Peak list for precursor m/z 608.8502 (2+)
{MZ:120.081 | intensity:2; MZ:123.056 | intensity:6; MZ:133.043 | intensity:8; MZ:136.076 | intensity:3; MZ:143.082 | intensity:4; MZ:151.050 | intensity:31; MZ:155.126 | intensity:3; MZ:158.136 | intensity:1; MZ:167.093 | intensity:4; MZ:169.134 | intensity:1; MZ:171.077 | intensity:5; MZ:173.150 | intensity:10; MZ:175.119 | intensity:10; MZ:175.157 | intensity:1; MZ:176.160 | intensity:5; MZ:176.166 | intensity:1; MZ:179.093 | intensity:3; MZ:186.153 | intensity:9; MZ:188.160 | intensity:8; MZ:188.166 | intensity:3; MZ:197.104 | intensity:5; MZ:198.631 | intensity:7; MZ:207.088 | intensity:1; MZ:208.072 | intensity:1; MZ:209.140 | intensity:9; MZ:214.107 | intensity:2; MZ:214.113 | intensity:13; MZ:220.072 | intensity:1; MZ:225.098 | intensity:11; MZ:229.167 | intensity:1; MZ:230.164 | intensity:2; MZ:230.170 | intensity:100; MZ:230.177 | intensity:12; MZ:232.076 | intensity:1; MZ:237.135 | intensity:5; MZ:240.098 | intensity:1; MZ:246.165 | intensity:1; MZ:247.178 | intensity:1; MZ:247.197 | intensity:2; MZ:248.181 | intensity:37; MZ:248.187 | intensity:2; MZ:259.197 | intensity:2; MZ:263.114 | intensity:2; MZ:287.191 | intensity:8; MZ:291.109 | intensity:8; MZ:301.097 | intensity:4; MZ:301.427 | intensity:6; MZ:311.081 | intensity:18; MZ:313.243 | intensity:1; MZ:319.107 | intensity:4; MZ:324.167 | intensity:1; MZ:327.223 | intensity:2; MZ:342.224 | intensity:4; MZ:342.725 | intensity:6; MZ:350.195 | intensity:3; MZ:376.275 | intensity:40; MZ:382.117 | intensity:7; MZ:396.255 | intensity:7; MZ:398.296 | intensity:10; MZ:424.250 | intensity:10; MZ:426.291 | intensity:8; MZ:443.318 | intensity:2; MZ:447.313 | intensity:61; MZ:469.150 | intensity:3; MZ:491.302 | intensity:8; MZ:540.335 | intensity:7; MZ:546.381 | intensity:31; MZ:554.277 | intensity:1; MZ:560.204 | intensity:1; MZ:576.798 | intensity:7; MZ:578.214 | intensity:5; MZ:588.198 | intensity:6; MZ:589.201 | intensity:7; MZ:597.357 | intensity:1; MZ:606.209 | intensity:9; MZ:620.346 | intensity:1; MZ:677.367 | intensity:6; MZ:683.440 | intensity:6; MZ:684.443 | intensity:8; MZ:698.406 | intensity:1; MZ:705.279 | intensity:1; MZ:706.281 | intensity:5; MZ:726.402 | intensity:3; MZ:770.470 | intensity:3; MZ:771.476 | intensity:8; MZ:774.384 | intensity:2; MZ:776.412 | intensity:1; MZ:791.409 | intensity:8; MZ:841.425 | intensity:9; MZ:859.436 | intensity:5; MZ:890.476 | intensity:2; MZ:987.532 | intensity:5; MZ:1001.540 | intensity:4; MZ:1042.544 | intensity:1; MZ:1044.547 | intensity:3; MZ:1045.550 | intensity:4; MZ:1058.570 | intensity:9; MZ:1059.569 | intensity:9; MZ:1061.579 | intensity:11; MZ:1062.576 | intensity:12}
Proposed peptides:
- (+229.16)-PVNGEDK(+229.16), probability 0.85
- something else, probability 0.15
Modified residues: a TMT 6/10/11-plex tag on the N-terminus and a TMT 6/10/11-plex tag on K7; Formula: C47[13C]8H91N11[15N]2O17; Monoisotopic mass: 1215.6865 Da; Precursor error: -0.5 ppm; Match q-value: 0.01; Protein: Protein LSM14 homolog A (Lsm14a, Q8K2F8); Protein positions: 330-336; Organism: Mus musculus; Neutral mass: 1215.686 Da; Residues whose order the peaks leave open: none
Explained peaks:
whole tag 230.170
b1 327.223
y1 376.275
a2 398.296
b2 426.291
y2 491.302
b3 540.335
b4 597.357
y3 620.346
y4 677.367
a5 698.406
b5 726.402
y5-NH3 774.384
y5 791.409
b6 841.425
y6 890.476

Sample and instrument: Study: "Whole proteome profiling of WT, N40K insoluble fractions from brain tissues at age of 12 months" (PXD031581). This sample is of Mus musculus origin. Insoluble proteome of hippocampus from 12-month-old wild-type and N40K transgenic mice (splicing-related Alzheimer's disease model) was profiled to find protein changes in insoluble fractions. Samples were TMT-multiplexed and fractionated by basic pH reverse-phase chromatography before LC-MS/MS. Experimental condition: run type: fraction series; material: hippocampus; time: 12 months of age; extract: RIPA-insoluble fraction (8 M urea, 2% SDS); tmt mix: wild type and N40K transgenic; fraction: 32. Protein cleavage by trypsin. MS/MS on Q Exactive HF, fragmentation by HCD.